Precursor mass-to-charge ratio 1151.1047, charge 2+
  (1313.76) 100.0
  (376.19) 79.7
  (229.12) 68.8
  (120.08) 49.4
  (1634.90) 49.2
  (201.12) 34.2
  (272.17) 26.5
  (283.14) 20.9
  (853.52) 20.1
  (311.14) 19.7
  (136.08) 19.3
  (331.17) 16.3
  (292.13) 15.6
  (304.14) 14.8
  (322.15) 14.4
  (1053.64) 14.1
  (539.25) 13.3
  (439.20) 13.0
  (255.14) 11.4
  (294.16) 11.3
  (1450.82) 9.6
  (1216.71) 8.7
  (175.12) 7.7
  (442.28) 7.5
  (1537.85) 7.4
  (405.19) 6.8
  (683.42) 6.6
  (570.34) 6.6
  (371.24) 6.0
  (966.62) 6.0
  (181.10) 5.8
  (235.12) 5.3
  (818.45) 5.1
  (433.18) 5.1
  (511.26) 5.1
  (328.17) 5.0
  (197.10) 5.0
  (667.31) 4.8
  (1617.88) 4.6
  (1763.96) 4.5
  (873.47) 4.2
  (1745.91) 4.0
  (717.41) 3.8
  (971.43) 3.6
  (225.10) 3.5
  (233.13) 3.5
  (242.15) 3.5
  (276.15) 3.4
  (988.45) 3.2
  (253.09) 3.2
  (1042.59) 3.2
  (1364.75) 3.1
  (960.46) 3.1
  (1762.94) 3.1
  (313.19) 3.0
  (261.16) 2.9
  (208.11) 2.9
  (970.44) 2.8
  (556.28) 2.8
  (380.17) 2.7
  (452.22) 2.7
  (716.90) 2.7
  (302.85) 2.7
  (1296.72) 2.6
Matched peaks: 120.08 is imm. F, 136.08 is imm. Y, 175.12 is y_1, 197.10 is int. SH-CO, 201.12 is a_2, 225.10 is int. SH, 229.12 is b_2, 235.12 is int. HP, 242.15 is int. LQ, 255.14 is y_2-NH3, 261.16 is int. IF, 272.17 is y_2, 283.14 is int. FY-CO, 292.13 is int. YQ, 304.14 is int. PSH-H2O, 311.14 is int. FY, 313.19 is int. LQA, 322.15 is int. PSH, 371.24 is y_3, 376.19 is b_3, 439.20 is int. FYQ, 442.28 is y_4, 511.26 is a_4, 539.25 is b_4, 570.34 is y_5, 667.31 is b_5, 683.42 is y_6, 716.90 is y_13-H2O++, 717.41 is y_13-H2O++ M+1, 853.52 is y_8, 873.47 is y_16-NH3++, 960.46 is a_8, 966.62 is y_9, 970.44 is b_8-H2O, 971.43 is b_8-NH3, 988.45 is b_8, 1053.64 is y_10, 1216.71 is y_11, 1296.72 is y_12-NH3, 1313.76 is y_12, 1450.82 is y_13, 1537.85 is y_14, 1617.88 is y_15-NH3, 1634.90 is y_15, 1762.94 is y_16, 1763.96 is y_16 M+1
Putative peptide: DIFYQPSHPYSIGLLQAVPR, probability 0.99
Modifications: none
Elemental formula: C108H161N27O29
Monoisotopic mass: 2300.1954 Da
Precursor mass error: -0.2 ppm
Bonds covered: 17 of 19
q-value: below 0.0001
From protein: Oligopeptide ABC transporter, ATP-binding protein (oppD, B4EXA7)
Location: 246-265
Neutral mass: 2300.195 Da
Stretches of unproven order: D1-I2, G13-L14

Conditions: Organisms in this study: Candida albicans and Proteus mirabilis HI4320. Recorded for this sample: strain: HI4320; medium: KBM cell culture medium; treatment: none (unconditioned medium); time: 5 h. The sample was digested using trypsin. Note that the instrument was Q Exactive HF.